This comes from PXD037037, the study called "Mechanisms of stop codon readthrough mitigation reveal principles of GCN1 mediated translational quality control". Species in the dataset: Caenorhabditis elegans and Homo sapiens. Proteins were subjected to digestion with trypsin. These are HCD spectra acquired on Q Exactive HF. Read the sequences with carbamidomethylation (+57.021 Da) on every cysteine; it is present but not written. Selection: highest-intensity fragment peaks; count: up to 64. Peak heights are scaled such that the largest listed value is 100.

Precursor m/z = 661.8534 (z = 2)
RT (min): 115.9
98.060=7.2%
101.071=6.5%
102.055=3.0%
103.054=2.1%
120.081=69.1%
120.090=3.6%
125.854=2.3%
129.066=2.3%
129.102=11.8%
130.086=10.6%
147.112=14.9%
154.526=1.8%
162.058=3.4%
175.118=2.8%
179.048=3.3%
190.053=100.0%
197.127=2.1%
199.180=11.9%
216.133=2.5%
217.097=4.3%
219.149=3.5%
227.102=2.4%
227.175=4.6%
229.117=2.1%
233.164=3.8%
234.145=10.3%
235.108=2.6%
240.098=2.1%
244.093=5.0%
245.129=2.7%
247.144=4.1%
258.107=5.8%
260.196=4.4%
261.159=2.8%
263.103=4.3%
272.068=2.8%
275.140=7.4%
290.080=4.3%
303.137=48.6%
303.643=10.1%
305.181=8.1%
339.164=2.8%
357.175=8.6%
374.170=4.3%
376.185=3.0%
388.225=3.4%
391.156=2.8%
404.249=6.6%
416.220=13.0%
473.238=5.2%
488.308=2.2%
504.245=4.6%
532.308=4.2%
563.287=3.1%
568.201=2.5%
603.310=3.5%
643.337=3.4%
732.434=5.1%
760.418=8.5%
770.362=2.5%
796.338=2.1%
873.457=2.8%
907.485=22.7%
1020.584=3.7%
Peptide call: [Acetyl]-M[Oxidation]LLFVEQVASK 99%
Mods: acetylation on the N-terminus and oxidation on M1 | Molecular formula: C60H99N13O18S | Monoisotopic mass: 1321.6952 Da | Intensity explained: 80% | Bond coverage: 9 of 10 | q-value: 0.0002 | From protein: La-related protein 4 (LARP4, Q71RC2) | Organism: Homo sapiens | Measured neutral mass: 1321.692 Da
Assignments: b1 (190.053) | F immonium (120.081) | b2 (303.137) | y8 (907.485) | y1 (147.112) | b3 (416.220) | int(LL-CO) (199.180) | y1-H2O (129.102) | y1-NH3 (130.086) | y2 (234.145) | int(VEQ) (357.175) | y7 (760.418) | y3 (305.181) | a2 (275.140) | y4 (404.249) | Q immonium (101.071) | int(EQ) (258.107) | int(LL) (227.175) | int(FVEQ) (504.245) | y5 (532.308) | int(FV) (247.144) | int(LF-CO) (233.164) | int(FV-CO) (219.149) | y6-H2O (643.337) | a1 (162.058) | a3 (388.225) | b4 (563.287) | E immonium (102.055) | int(FVE) (376.185) | int(VEQ-H2O) (339.164) | int(LF) (261.159) | y2-H2O (216.133) | int(EQ-H2O) (240.098) | int(VE) (229.117)